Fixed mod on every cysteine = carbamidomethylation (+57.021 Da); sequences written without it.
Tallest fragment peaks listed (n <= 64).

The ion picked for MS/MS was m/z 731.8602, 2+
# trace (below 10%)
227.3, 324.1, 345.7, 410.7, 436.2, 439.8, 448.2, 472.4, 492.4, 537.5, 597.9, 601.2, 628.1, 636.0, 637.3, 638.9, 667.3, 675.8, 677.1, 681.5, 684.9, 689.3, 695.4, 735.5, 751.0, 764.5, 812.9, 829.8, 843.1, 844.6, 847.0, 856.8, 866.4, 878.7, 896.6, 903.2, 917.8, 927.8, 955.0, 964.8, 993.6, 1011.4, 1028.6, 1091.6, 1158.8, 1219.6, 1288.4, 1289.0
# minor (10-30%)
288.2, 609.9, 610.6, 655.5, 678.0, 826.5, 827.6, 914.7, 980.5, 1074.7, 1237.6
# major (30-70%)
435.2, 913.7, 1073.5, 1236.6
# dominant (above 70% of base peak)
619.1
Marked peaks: b2 227.3, y2 288.2, y3 435.2, y3 13C 436.2, y8-H2O(2+) 448.2, y10-H2O(2+) 609.9, y10(2+) 619.1, b5 637.3, y5 655.5, y6-NH3 695.4, y7 826.5, y7 13C 827.6, y8 913.7, y8 13C 914.7, b9-NH3 1011.4, b9 1028.6, y9 1073.5, y9 13C 1074.7, y10-NH3 1219.6, y10 1236.6, y10 13C 1237.6
Candidates, best first:
- LLYCSNGGYFLR | secure, 99%
Formula: C67H99N17O18S | Cleavages seen: 7 of 11 | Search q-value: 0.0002 | Protein: Fibroblast growth factor 1 (FGF1, P03968) | Measured neutral mass: 1461.706 Da | Residues whose order the peaks leave open: N6-G7, G8-Y9, L11-R12

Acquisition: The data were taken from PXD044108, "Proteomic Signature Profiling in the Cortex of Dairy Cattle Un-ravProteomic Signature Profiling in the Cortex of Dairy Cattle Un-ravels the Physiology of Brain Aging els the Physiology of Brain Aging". Sample from Bos taurus. Sample details: material: brain cortex; health: healthy; treatment: adult (7-12 years). Digestion was done with trypsin. MS instrument: LTQ Orbitrap | fragmentation: CID. Expect fragment mass errors of up to 0.5 m/z.